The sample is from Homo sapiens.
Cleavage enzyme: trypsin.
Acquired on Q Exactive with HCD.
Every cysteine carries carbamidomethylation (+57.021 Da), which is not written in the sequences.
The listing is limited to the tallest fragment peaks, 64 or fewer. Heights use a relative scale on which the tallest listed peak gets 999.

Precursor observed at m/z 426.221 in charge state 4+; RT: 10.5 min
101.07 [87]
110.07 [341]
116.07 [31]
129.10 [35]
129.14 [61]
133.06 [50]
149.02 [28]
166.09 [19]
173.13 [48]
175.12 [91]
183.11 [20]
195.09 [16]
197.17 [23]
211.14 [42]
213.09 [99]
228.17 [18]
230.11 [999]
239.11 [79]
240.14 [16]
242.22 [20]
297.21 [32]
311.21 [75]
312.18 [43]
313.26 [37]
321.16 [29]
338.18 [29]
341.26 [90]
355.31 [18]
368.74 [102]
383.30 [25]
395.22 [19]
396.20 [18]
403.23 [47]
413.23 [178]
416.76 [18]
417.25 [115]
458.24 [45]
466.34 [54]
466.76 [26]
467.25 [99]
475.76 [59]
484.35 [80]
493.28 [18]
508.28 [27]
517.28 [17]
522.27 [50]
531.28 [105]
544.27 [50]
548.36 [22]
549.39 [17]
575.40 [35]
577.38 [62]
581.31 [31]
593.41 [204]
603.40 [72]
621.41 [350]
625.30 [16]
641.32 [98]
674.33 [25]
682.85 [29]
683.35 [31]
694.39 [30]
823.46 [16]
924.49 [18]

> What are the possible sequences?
{"HTVVDRPQQPMTHR": "confident"}

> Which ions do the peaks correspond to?
101.07 imm(Q) | 110.07 imm(H) | 175.12 y1 | 239.11 b2 | 312.18 y2 | 321.16 y5²⁺ | 338.18 b3 | 395.22 y3-H2O | 396.20 y3-NH3 | 413.23 y3 | 458.24 b8-H2O²⁺ | 467.25 b8²⁺ | 522.27 y13³⁺ | 531.28 b9²⁺ | 544.27 y4 | 641.32 y5 | 674.33 y11-NH3²⁺ | 682.85 y11²⁺ | 683.35 y11²⁺ isotope